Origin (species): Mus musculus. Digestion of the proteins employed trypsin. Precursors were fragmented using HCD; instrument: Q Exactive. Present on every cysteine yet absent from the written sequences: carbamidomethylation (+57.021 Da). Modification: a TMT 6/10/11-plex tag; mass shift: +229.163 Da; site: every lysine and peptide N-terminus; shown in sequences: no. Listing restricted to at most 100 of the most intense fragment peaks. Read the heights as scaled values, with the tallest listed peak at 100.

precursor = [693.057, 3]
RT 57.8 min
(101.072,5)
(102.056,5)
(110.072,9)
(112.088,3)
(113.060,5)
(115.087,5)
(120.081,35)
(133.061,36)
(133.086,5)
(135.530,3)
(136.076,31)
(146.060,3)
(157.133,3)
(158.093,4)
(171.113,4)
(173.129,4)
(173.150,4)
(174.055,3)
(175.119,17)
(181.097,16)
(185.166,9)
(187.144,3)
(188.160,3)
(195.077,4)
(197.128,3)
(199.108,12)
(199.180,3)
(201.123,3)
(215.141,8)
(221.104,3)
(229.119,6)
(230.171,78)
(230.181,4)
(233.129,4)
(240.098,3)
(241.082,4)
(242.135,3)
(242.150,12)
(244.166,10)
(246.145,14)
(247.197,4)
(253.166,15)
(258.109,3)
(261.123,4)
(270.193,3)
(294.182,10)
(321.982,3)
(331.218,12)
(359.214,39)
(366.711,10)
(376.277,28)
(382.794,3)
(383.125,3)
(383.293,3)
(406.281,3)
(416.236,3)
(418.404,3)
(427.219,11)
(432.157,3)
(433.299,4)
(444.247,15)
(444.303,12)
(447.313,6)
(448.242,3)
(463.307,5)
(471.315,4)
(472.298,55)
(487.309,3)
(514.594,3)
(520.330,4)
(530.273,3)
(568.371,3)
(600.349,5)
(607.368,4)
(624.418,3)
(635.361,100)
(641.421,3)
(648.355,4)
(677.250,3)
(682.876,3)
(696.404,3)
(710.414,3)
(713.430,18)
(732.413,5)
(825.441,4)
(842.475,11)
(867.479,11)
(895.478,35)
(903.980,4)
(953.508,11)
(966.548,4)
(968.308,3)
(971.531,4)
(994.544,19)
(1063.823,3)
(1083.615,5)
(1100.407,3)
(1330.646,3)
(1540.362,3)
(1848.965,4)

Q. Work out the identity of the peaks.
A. 133.06 is y1, 246.15 is y2, 444.25 is y4, 600.35 is y5, 713.43 is y6, 842.48 is y7, 1083.62 is y9, 359.21 is b1, 472.30 is b2, 635.36 is b3, 732.41 is b4, 895.48 is b5, 994.54 is b6, 229.12 is y2-NH3, 427.22 is y4-NH3, 696.40 is y6-NH3, 825.44 is y7-NH3, 953.51 is y8-NH3, 331.22 is a1, 444.30 is a2, 607.37 is a3, 867.48 is a5, 966.55 is a6, 171.11 is PT-CO internal, 181.10 is PT-H2O internal, 187.14 is TL-CO internal, 197.13 is TL-H2O internal, 199.11 is PT internal, 215.14 is TL internal, 233.13 is YP-CO internal, 240.10 is QE-H2O internal, 242.15 is IQ internal, 258.11 is QE internal, 261.12 is YP internal, 270.19 is LR internal, 101.07 is imm. Q, 102.06 is imm. E, 112.09 is imm. R-NH3, 136.08 is imm. Y, 230.17 is whole tag

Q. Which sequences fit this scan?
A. EIYPYVIQELRPTLN (secure, 99%)

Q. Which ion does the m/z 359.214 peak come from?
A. m/z 359.214: b1, the first residue (E), charge 1+.